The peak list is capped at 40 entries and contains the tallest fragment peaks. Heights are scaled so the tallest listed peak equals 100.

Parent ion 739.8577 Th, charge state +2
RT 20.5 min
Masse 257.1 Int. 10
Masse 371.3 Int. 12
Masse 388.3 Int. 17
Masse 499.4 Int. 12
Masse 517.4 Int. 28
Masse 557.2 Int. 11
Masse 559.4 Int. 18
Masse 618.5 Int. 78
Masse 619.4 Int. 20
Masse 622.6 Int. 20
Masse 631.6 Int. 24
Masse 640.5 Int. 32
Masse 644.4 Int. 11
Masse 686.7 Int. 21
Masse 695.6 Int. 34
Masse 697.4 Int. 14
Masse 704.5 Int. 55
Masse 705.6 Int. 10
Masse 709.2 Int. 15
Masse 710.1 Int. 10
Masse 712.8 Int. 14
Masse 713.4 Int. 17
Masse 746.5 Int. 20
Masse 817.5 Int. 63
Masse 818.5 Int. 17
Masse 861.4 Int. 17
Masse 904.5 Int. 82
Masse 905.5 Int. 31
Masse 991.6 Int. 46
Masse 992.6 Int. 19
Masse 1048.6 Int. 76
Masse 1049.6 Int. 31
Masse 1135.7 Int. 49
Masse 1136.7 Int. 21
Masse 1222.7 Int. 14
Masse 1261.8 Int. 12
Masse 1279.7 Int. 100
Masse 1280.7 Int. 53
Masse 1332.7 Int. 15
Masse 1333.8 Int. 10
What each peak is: 257.1 [b3], 371.3 [y3-NH3], 388.3 [y3], 499.4 [y4-H2O], 517.4 [y4], 559.4 [y11-H2O(2+)], 618.5 [y5], 619.4 [y5+i], 631.6 [y13-H2O(2+)], 640.5 [y13(2+)], 644.4 [b8-H2O], 695.6 [y14-H2O(2+)], 704.5 [y14(2+)], 746.5 [y6], 817.5 [y7], 818.5 [y7+i], 861.4 [b10], 904.5 [y8], 905.5 [y8+i], 991.6 [y9], 992.6 [y9+i], 1048.6 [y10], 1049.6 [y10+i], 1135.7 [y11], 1136.7 [y11+i], 1222.7 [y12], 1279.7 [y13], 1280.7 [y13+i], 1332.7 [b14], 1333.8 [b14+i]
Interpretation: AQGSSGSSAQTEQIK [high, 99%]
Error: -0.0 ppm | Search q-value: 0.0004 | From protein: P146 adhesin like-protein, p97 paralog (p146, Q5ZZM3) | Protein positions: 626-640 | Protein's organism: Mesomycoplasma hyopneumoniae | Termini: one end was not made by the enzyme | Order not fixed by the main ion series: Q13-I14

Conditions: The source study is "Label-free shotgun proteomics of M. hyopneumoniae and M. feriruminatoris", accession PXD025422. The study's record names Mesomycoplasma hyopneumoniae 232 and Mycoplasma feriruminatoris. Experimental condition: strain: 232; material: cells; medium: Hayflick medium without glucose with 0.5% sodium pyruvate; time: 48 h growth. Protease for the digest: trypsin. Instrument used: LTQ Orbitrap Velos. Fragmentation used: CID. Fragment m/z values are accurate only to about 0.5.